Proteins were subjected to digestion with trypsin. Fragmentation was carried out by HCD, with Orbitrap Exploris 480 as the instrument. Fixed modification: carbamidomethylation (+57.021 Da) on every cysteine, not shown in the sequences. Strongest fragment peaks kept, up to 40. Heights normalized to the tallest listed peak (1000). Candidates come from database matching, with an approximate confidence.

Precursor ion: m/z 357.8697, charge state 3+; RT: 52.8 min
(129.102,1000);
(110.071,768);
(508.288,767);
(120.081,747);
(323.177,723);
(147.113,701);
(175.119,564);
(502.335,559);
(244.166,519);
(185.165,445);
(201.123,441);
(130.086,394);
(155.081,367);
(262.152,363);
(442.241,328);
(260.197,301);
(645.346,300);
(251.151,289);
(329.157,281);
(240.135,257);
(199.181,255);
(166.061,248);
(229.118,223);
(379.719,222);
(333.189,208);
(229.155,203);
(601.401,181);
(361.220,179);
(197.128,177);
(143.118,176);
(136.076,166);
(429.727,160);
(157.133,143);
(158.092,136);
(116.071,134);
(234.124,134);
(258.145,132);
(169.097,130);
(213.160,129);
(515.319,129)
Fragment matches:
110.07,H immonium
120.08,F immonium
158.09,y1-NH3
175.12,y1
262.15,y2
323.18,y5^2
361.22,y3
379.72,y6^2
508.29,y4
645.35,y5
Likeliest peptide: EALIHFVSR [weak, 50%]; EAIIHFVSR [weak, 50%]
Leucine and isoleucine cannot be told apart here.
Observed mass: 1070.587 Da